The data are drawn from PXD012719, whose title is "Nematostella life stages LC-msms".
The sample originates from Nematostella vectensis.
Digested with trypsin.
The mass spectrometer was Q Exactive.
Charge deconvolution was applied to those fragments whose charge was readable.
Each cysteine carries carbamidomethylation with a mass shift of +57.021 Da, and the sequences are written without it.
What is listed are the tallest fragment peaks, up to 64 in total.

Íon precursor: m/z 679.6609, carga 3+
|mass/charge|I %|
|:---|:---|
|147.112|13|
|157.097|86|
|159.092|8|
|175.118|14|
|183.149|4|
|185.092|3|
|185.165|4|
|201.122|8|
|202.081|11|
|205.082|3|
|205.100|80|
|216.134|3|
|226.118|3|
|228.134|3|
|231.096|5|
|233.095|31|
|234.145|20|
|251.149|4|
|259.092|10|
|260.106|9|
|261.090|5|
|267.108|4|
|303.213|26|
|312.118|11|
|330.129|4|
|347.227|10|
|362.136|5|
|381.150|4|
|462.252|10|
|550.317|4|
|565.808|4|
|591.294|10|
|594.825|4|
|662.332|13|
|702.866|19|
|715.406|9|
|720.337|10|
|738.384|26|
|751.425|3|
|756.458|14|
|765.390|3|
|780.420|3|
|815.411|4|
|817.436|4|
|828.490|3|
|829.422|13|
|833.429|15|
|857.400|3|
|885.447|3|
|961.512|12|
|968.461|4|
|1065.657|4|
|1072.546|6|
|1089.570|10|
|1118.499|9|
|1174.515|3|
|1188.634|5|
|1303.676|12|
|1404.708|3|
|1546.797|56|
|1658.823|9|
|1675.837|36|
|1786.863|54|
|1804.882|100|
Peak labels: 147.11 y1 +K, 234.15 y2 +S, 347.23 y3 +L, 462.25 y4 +D, 591.29 y5 +E, 720.34 y6 +E, 833.43 y7 +L, 961.51 y8 +K, 1089.57 y9 +Q, 1188.63 y10 +V, 594.83 y10++, 1303.68 y11 +D, 1404.71 y12 +T, 702.87 y12++, 738.38 y13++ +A, 1546.80 y14 +A, 1675.84 y15 +E, 1804.88 y16 +E, 968.46 y17++ +M, 233.10 b2 +TM, 362.14 b3 +E, 216.13 y2-H2O, 815.41 y7-H2O, 1072.55 y9-NH3, 765.39 y14-NH3++, 1658.82 y15-NH3, 829.42 y15-H2O++, 1786.86 y16-H2O, 205.10 a2, 201.12 LS internal, 228.13 VQ internal, 231.10 EE-CO internal, 259.09 EE internal, 261.09 ME internal, 312.12 EEA-H2O internal, 330.13 EEA internal
Candidate: TMEEAATDVQKLEEDLSK
Estimated confidence: 0.99
Alternatives: none in contention
Mods: none | Molecular formula: C84H141N21O35S | Precursor mass error: -0.5 ppm | Share of listed intensity explained: 71% | Source protein: Constitutive coactivator of PPAR-gamma-like protein 1 homolog (NEMVEDRAFT_v1g240506, A7RT77) | Position in protein: 402-419 | Taxon: Nematostella vectensis | Precursor neutral mass: 2035.961 Da